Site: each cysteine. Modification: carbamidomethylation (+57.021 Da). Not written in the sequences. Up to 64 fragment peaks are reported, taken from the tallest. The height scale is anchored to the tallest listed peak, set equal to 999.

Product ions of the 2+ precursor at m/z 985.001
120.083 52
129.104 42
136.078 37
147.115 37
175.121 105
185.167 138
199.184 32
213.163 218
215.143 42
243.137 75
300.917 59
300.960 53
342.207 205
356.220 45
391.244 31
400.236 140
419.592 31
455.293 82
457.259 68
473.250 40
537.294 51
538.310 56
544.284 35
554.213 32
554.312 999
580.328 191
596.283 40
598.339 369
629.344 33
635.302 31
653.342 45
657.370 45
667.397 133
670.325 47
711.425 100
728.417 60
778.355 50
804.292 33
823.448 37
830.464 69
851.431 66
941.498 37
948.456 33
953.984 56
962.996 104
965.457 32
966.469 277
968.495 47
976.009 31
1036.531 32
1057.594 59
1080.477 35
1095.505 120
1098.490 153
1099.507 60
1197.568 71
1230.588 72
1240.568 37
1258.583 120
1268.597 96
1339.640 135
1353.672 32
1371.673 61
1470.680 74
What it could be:
#1 VLELMAAVDEYIPTPQR and an aluminium ion in place of three protons (+23.958 Da), position not fixed by the fragments (90%)
Explained peaks:
120.083 52 n/a
129.104 42 n/a
136.078 37 Y immonium
147.115 37 n/a
175.121 105 y1
185.167 138 a2
199.184 32 n/a
213.163 218 b2
215.143 42 n/a
243.137 75 n/a
300.917 59 n/a
300.960 53 n/a
342.207 205 b3
356.220 45 n/a
391.244 31 n/a
400.236 140 y3
419.592 31 n/a
455.293 82 b4
457.259 68 n/a
473.250 40 n/a
537.294 51 n/a
538.310 56 n/a
544.284 35 n/a
554.213 32 n/a
554.312 999 n/a
580.328 191 y5-H2O
596.283 40 n/a
598.339 369 y5
629.344 33 n/a
635.302 31 n/a
653.342 45 n/a
657.370 45 b6
667.397 133 n/a
670.325 47 n/a
711.425 100 y6
728.417 60 b7
778.355 50 n/a
804.292 33 n/a
823.448 37 n/a
830.464 69 n/a
851.431 66 n/a
941.498 37 n/a
948.456 33 b9-H2O
953.984 56 n/a
962.996 104 n/a
965.457 32 n/a
966.469 277 b9
968.495 47 n/a
976.009 31 n/a
1036.531 32 n/a
1057.594 59 n/a
1080.477 35 n/a
1095.505 120 b10
1098.490 153 n/a
1099.507 60 n/a
1197.568 71 n/a
1230.588 72 a11
1240.568 37 b11-H2O
1258.583 120 b11
1268.597 96 n/a
1339.640 135 n/a
1353.672 32 n/a
1371.673 61 b12
1470.680 74 n/a

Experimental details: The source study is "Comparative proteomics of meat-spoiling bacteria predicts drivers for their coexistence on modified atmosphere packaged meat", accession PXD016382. Recorded for this sample: material: bacterial cells; medium: meat simulation medium; time: exponential growth phase. Cleaved with trypsin. These are HCD spectra acquired on Q Exactive HF-X.